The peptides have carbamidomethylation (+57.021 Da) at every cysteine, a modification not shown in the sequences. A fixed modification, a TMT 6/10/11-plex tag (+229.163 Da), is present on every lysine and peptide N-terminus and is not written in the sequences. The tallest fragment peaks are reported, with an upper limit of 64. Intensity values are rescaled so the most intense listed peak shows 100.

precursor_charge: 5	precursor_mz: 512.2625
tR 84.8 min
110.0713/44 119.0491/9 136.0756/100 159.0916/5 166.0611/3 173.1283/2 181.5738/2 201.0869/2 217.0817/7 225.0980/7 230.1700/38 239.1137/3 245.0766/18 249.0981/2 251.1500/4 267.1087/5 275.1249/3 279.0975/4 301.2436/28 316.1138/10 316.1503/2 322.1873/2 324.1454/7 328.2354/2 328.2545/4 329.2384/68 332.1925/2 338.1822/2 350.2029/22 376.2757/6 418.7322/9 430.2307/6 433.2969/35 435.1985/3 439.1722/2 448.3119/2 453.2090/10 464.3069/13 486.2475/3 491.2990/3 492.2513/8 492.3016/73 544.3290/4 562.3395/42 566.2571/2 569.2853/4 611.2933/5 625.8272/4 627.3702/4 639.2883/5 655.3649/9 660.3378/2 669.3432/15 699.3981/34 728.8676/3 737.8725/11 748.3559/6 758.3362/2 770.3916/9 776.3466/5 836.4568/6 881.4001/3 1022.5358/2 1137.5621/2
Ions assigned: y1 376.2757, y2 433.2969, y3 562.3395, y4 699.3981, y4 2+ 350.2029, y5 836.4568, y5 2+ 418.7322, y6 1022.5358, y7 1137.5621, y7 2+ 569.2853, y8 2+ 625.8272, y9 2+ 669.3432, y10 2+ 737.8725, y10 3+ 492.2513, b1 329.2384, b2 492.3016, b3 655.3649, b4 770.3916, y3-H2O 544.3290, y9-H2O 2+ 660.3378, y10-H2O 2+ 728.8676, a1 301.2436, a2 464.3069, a3 627.3702, int(EA) 201.0869, int(DE-CO) 217.0817, int(HS) 225.0980, int(HE-CO) 239.1137, int(DE) 245.0766, int(HE-H2O) 249.0981, int(IH) 251.1500, int(HE) 267.1087, int(HH) 275.1249, int(YD) 279.0975, int(DEA) 316.1138, int(SID) 316.1503, int(AIH) 322.1873, int(WH) 324.1454, int(IHS) 338.1822, int(DWH) 439.1722, int(HSID) 453.2090, immonium H 110.0713, immonium Y 136.0756, immonium W 159.0916, whole tag 230.1700
ID: VYYDEAIHSIDWHHEGK (firm, 99%)
PTMs: only the fixed ones
Elemental formula: C112[13C]8H171N27[15N]2O33
Monoisotopic mass: 2556.2803 Da
Error: -1.6 ppm
Matched intensity: 91%
Cleavages seen: 14 of 16
From protein: Syntaxin-binding protein 5-like (Stxbp5l, Q5DQR4)
Residues: 246-262
Organism: Mus musculus
Residues the ladder does not order: E5-I7

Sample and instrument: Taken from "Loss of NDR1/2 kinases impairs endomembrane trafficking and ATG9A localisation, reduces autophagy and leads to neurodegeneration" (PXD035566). Taxonomy: Mus musculus. Hippocampus lysis, trypsin digestion, TMT 10-plex labelling, pooling, C18 cleanup, sequential TiO2/Fe-NTA phosphoenrichment (flow-through for total proteome), high-pH reversed-phase fractionation; DDA on Orbitrap Eclipse with HCD MS2 or SPS MS3. The sample: strain: C57BL/6J background; material: hippocampus; time: postnatal day 20; extract: total proteome (phospho-enrichment flow-through), high-pH reversed-phase fraction; tmt mix: 5 control and 5 Ndr1/2 double knockout hippocampi; fraction: high-pH fraction 4. Enzyme: trypsin. The peptide ions were fragmented by HCD; the mass spectrometer was Orbitrap Eclipse.